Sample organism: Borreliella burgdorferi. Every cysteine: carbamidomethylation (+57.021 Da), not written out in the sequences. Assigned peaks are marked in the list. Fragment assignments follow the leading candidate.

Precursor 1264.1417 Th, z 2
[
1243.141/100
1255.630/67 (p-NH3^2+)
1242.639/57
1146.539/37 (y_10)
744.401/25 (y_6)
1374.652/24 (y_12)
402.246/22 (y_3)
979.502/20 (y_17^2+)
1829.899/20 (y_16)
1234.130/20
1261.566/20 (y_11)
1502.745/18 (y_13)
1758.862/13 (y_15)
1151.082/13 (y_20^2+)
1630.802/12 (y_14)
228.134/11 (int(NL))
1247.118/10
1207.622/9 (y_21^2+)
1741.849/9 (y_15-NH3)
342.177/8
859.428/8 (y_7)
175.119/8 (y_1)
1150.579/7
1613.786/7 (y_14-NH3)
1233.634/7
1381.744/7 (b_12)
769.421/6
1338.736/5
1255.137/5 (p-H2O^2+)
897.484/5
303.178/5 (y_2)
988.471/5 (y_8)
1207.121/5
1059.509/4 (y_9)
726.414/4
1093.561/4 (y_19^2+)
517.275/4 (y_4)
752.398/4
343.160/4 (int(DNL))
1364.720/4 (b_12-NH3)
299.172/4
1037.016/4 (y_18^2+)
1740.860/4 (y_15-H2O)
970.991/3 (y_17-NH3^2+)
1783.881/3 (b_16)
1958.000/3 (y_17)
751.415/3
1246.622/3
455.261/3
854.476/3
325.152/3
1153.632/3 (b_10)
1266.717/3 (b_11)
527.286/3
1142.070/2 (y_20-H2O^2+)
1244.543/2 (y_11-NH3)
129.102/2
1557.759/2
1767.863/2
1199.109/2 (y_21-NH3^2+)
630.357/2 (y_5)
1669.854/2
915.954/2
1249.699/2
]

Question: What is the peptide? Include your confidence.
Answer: (ac)-AIN(deam)LDKAQQKLDSAEDNLDVQR 99%

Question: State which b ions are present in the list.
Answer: b10, b11, b12 and b16.

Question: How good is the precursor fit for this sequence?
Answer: The m/z should be 1264.1354 in theory, so the error is +5.0 ppm.